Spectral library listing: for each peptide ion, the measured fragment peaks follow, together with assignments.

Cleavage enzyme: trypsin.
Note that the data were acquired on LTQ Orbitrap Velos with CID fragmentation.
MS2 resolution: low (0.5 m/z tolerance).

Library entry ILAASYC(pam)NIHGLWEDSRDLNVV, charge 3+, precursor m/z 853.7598
664.59, 27
739.64, 29
744.11, 41
749.09, 20
757.66, 40
761.76, 17
767.72, 20
770.46, 15
772.52, 21
776.06, 39
777.29, 43
782.01, 508 [b20 3+]
783.79, 26
788.55, 31
791.23, 22
800.18, 37
802.53, 20 [y7]
805.61, 92
809.13, 66
815.07, 1000 [b21 3+]
822.31, 29
833.22, 16
838.59, 20
841.87, 24
842.80, 29
879.84, 19
912.33, 15
917.55, 26 [y8]
971.27, 96 [y16 2+]
988.65, 22
994.39, 23
1024.00, 16
1024.84, 21
1037.90, 54
1044.18, 25
1046.72, 27
1052.82, 101 [y17 2+]
1058.94, 63
1059.67, 56
1073.17, 42
1074.01, 16
1087.40, 26
1088.23, 22
1096.35, 209 [y18 2+]
1097.16, 44
1108.90, 140
1109.61, 41
1115.36, 205 [b19 2+]
1116.24, 45
1123.14, 34
1131.91, 213 [y19 2+]
1132.64, 25
1158.50, 68
1159.36, 53
1165.40, 41
1167.39, 673 [y20 2+]
1168.15, 136
1172.37, 802 [b20 2+]
1173.14, 183
1221.73, 46
1222.38, 122
1223.57, 31
1224.33, 24
1232.79, 22
Match probability: 0.99

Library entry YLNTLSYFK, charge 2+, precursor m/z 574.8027
249.10, 292 [a2]
262.13, 46
263.15, 64
276.18, 22 [y2-H2O]
277.13, 175 [b2]
294.14, 26 [y2]
331.36, 22
391.16, 59 [b3]
427.84, 41
457.26, 66 [y3]
474.31, 34 [b4-H2O]
484.32, 21
492.30, 42 [b4]
515.65, 26
520.65, 22
521.40, 21
531.36, 26
539.41, 24
543.74, 37
544.36, 193 [y4]
545.31, 33 [y4 isotope]
552.46, 27
556.40, 67
557.35, 103
558.47, 24
559.59, 24
562.29, 21
563.05, 24
565.71, 326 [p-H2O 2+]
566.34, 123
587.36, 46 [b5-H2O]
590.55, 31
605.35, 55 [b5]
606.37, 22 [b5 isotope]
623.11, 33
647.09, 86
648.02, 32
657.41, 144 [y5]
658.43, 33 [y5 isotope]
661.28, 60
662.42, 63
663.44, 34
672.63, 32
673.54, 46
674.46, 22
711.62, 39
722.19, 22
729.69, 80
730.53, 25
731.67, 22
747.19, 158
748.09, 60
758.45, 163 [y6]
759.50, 43 [y6 isotope]
769.14, 312
770.03, 79
804.68, 87
805.59, 22
854.50, 129 [y7-H2O]
855.48, 97
856.46, 21
872.48, 1000 [y7]
873.44, 200 [y7 isotope]
985.57, 58
Match probability: 0.99

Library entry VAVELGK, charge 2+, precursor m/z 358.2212
143.03, 116 [a2]
147.14, 12
171.06, 250 [b2]
185.09, 89
199.11, 94
204.11, 14
213.12, 71
225.12, 29
227.14, 89
237.10, 17
256.27, 13
265.13, 26
268.08, 27
269.00, 48
270.01, 106
273.16, 30 [y5 2+]
298.13, 18
301.11, 13
312.21, 14
317.23, 34 [y3]
328.61, 22
329.41, 12
330.25, 15
334.63, 31
337.78, 18
339.14, 26
340.21, 55
341.22, 47
342.20, 18
343.26, 19
346.63, 25
349.04, 114 [p-H2O 2+]
349.85, 49
351.61, 21
388.46, 14
399.26, 22 [b4]
403.16, 26
405.60, 13
415.43, 27
422.94, 17
423.85, 12
428.37, 14
436.41, 45
443.98, 24
446.29, 120 [y4]
451.27, 68
457.66, 13
472.11, 16
479.68, 22
480.64, 40
485.37, 18
489.33, 282
502.29, 54
503.33, 212
504.37, 28
512.39, 12
516.36, 14
531.34, 23
545.36, 1000 [y5]
546.31, 46 [y5 isotope]
552.34, 13
602.51, 26
616.41, 282 [y6]
617.52, 13 [y6 isotope]
Match probability: 0.99

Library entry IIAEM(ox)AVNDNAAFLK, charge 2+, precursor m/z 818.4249
407.26, 190 [y3]
478.32, 122 [y4]
549.42, 89 [y5]
574.32, 83 [b5]
605.44, 81 [y11 2+]
609.44, 128
631.33, 94
645.43, 129 [b6 or y6-H2O]
663.52, 129 [y6]
669.81, 115 [y12 2+]
673.71, 114
687.72, 596
688.51, 274
697.12, 164
703.79, 110
705.36, 333 [y13 2+]
716.55, 88
742.43, 124
744.52, 314 [b7]
750.55, 79
755.91, 174
759.70, 132
760.53, 95
778.31, 385 [y7]
786.23, 211
787.01, 216
791.56, 93
796.67, 169
800.29, 410
801.24, 257
804.61, 90
805.75, 82
806.66, 111
809.20, 304 [p-H2O 2+]
809.99, 144
841.62, 83
858.56, 120 [b8]
892.49, 1000 [y8]
893.45, 220 [y8 isotope]
920.31, 178
932.63, 109
942.54, 127
955.70, 502
956.52, 167
973.65, 113
991.56, 418 [y9]
992.60, 130 [y9 isotope]
1003.55, 93
1005.24, 318
1006.11, 156
1040.73, 188
1041.80, 108
1062.63, 432 [y10]
1063.61, 138 [y10 isotope]
1089.68, 152
1158.57, 148 [b11]
1209.76, 281 [y11]
1210.69, 99 [y11 isotope]
1217.68, 151
1229.64, 220 [b12]
1338.70, 90 [y12]
1376.86, 137
1409.66, 255 [y13]
1489.78, 134 [b14]
Match probability: 0.99